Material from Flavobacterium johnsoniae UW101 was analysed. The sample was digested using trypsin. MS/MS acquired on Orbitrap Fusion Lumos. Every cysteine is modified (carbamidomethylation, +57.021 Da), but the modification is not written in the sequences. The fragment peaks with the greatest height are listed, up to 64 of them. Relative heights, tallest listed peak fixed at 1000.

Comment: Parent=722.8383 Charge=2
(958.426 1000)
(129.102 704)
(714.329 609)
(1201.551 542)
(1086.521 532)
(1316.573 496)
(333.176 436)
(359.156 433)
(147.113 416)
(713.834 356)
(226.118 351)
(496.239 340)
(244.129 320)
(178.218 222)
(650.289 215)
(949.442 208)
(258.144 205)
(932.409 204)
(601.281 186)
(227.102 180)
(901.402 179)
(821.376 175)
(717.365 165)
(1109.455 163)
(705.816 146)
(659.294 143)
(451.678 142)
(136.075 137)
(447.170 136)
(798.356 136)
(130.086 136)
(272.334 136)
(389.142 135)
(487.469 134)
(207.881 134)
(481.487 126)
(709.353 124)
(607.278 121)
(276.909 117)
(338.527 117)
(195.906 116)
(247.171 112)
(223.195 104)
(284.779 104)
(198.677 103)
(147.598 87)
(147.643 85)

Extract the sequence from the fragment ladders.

A precursor at m/z 722.8383 with charge 2+ means a neutral mass of 1443.662 Da.

From a start of water plus a proton (19.018), the y ions read from the C-terminal end:
y1 147.113: +128.095 = K
y 333.176: +186.063 = a gap consistent with W, or A + D, or E + G
y 496.239: +163.063 = Y
y 901.402: +405.163 = an unresolved gap
y 958.426: +57.024 = G
y 1086.521: +128.095 = K
y 1201.551: +115.030 = D
y 1316.573: +115.022 = D
Step from the last y ion to MH+: 128.10 = K

b series, read from the N-terminus, starting from a proton (1.007):
b2 244.129: +243.122 = a gap consistent with D + K, or R + S
b3 359.156: +115.027 = D
b 821.376: +462.220 = an unresolved gap
b 949.442: +128.066 = Q

Between the cleavages of b 821.376 and y 901.402, by the precursor mass: 277.10 = a gap consistent with N + Y

Combined: KDDKG(277.10 Da)QY(186.063 Da)K. These steps give only the mass of each gap.

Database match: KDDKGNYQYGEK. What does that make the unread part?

The gap of 277.10 is NY, calculated 277.106.
The gap of 186.063 is GE, calculated 186.064.
The peptide's calculated mass is 1443.663 Da.

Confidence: confident, 99%
Fragment assignments:
ion	m/z
y8	958.426
y1-H2O	129.102
p-NH3++	714.329
y10	1201.551
y9	1086.521
y11	1316.573
y3	333.176
b3	359.156
y1	147.113
p-H2O++	713.834
b2-H2O	226.118
y4	496.239
b2	244.129
b8	949.442
y2-H2O	258.144
b8-NH3	932.409
y10++	601.281
b2-NH3	227.102
y7	901.402
b7	821.376
Y immonium	136.075
y1-NH3	130.086
y5-NH3	607.278